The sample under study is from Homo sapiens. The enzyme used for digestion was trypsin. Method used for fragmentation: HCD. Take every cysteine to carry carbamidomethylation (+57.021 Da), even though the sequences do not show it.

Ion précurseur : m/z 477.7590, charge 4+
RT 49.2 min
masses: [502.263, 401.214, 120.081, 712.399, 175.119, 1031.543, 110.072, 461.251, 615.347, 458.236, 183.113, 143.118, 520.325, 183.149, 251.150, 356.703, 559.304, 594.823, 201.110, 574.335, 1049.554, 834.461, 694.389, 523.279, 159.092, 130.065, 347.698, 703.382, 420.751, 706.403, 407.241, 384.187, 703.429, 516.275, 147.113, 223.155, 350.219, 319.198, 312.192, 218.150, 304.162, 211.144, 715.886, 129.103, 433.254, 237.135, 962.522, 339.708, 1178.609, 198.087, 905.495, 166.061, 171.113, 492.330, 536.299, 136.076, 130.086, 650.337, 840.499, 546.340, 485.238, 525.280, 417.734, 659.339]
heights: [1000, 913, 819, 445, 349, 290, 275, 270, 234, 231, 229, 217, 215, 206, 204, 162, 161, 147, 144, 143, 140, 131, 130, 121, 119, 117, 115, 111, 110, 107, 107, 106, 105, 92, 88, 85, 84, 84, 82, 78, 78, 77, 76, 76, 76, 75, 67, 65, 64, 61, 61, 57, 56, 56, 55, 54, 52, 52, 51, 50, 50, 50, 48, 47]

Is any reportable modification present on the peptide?
Nope.

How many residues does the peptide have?
17 residues in total.

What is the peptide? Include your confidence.
GLVHIWQAGSFPITPER (99%)

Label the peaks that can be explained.
- 502.263: y4
- 401.214: y3
- 120.081: F immonium
- 712.399: y6
- 175.119: y1
- 1031.543: b10-H2O
- 110.072: H immonium
- 615.347: y5
- 143.118: a2
- 520.325: b5
- 183.149: int(PI-CO)
- 251.150: int(HI)
- 356.703: y6²⁺
- 201.110: y3²⁺
- 1049.554: b10
- 834.461: b7
- 694.389: y6-H2O
- 159.092: W immonium
- 347.698: y6-H2O²⁺
- 706.403: b6
- 407.241: b4
- 384.187: y3-NH3
- 516.275: b10-H2O²⁺
- 223.155: int(HI-CO)
- 350.219: int(LVH)
- 312.192: int(PIT)
- 304.162: y2
- 211.144: int(PI)
- 237.135: int(VH)
- 962.522: b9
- 1178.609: b11-H2O
- 905.495: b8
- 171.113: b2
- 492.330: a5
- 536.299: int(VHIW)
- 485.238: y4-NH3
- 525.280: b10²⁺
- 417.734: b7²⁺

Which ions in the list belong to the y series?
y1, y2, y3, y4, y5 and y6.

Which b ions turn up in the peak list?
b2, b4, b5, b6, b7, b8, b9 and b10.